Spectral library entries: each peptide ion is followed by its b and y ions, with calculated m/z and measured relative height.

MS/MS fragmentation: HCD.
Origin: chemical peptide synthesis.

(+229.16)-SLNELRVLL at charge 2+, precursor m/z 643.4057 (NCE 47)
[969.609, 7] <y8>; [856.525, 11] <y7>; [786.456, 22] <b5>; [742.482, 4] <y6>; [673.372, 100] <b4>;
[613.440, 30] <y5>; [544.329, 72] <b3>; [521.316, 3] <b7^2>; [500.355, 31] <y4>; [471.782, 28] <b6^2>;
[430.286, 37] <b2>; [317.202, 52] <b1>; [245.186, 11] <y2>; [132.102, 5] <y1>

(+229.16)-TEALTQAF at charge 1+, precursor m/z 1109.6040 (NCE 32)
[944.525, 34] <b7>; [873.488, 58] <b6>; [745.429, 56] <b5>; [644.382, 91] <b4>; [531.298, 100] <b3>;
[460.260, 57] <b2>; [331.218, 15] <b1>; [166.086, 1] <y1>

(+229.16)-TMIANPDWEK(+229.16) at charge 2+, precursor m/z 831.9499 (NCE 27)
[1332.682, 9] <y9>; [1287.624, 8] <b9>; [1201.641, 8] <y8>; [1158.582, 7] <b8>; [1088.557, 37] <y7>;
[1017.520, 29] <y6>; [972.502, 61] <b7>; [903.477, 78] <y5>; [857.475, 4] <b6>; [806.425, 7] <y4>;
[760.422, 77] <b5>; [691.398, 100] <y3>; [646.380, 59] <b4>; [575.342, 61] <b3>; [505.318, 24] <y2>;
[462.258, 53] <b2>; [376.276, 51] <y1>; [331.218, 34] <b1>

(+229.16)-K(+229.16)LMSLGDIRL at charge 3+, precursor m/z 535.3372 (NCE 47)
[1203.717, 2] <b7>; [1017.576, 2] <y9>; [918.585, 1] <b4>; [904.492, 5] <y8>; [773.452, 3] <y7>;
[686.420, 2] <y6>; [602.362, 37] <b7^2>; [587.428, 4] <b1>; [573.336, 3] <y5>; [544.849, 7] <b6^2>;
[516.338, 5] <b5^2>; [459.796, 19] <b4^2>; [416.280, 15] <b3^2>; [401.287, 69] <y3>; [350.760, 13] <b2^2>;
[294.218, 17] <b1^2>; [288.203, 100] <y2>; [132.102, 2] <y1>

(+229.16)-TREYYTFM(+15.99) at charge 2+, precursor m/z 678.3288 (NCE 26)
[1190.604, 31] <b7>; [1043.536, 48] <b6>; [942.488, 25] <b5>; [779.425, 8] <b4>; [616.362, 11] <b3>;
[595.806, 100] <b7^2>; [522.272, 46] <b6^2>; [487.319, 6] <b2>; [471.748, 12] <b5^2>; [414.169, 9] <y3>;
[390.216, 8] <b4^2>; [331.218, 5] <b1>; [313.122, 41] <y2>; [166.053, 56] <y1>